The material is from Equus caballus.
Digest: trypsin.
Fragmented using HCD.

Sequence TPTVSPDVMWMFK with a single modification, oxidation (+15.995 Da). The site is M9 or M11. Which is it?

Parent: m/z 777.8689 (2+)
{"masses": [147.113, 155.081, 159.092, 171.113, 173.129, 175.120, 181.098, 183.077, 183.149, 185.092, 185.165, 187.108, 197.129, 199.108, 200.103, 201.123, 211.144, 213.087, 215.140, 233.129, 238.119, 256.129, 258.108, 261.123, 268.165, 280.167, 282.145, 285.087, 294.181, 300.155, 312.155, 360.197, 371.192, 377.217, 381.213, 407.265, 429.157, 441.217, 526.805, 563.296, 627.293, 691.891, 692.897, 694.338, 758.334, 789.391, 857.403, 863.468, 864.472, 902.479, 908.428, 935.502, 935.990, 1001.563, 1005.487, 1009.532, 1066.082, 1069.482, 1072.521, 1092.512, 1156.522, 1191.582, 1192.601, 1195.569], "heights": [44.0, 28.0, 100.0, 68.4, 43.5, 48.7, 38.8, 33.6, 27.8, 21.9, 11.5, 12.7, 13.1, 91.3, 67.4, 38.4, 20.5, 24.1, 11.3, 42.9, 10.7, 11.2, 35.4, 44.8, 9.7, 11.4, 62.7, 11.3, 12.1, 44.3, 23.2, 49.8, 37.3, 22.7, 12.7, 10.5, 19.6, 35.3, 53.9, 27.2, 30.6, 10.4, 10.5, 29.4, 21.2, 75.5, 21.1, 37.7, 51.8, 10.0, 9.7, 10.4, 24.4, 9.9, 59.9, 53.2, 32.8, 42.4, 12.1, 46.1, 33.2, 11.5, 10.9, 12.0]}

The modification must be on M11, not on M9, to fit y3 at 441.217 and y4 at 627.293. The modification is placed on M11, which gives TPTVSPDVMWM(ox)FK.

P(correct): 0.99
Annotation: [(147.113, "y1"), (294.181, "y2"), (441.217, "y3"), (627.293, "y4"), (758.334, "y5"), (857.403, "y6"), (1069.482, "y8"), (1156.522, "y9"), (199.108, "b2"), (300.155, "b3"), (377.217, "y3-CH4SO"), (563.296, "y4-CH4SO"), (694.338, "y5-CH4SO"), (908.428, "y7-CH4SO"), (1005.487, "y8-CH4SO"), (1092.512, "y9-CH4SO"), (1191.582, "y10-CH4SO"), (181.098, "b2-H2O"), (282.145, "b3-H2O"), (381.213, "b4-H2O"), (171.113, "a2"), (312.155, "int PDV"), (159.092, "imm W")]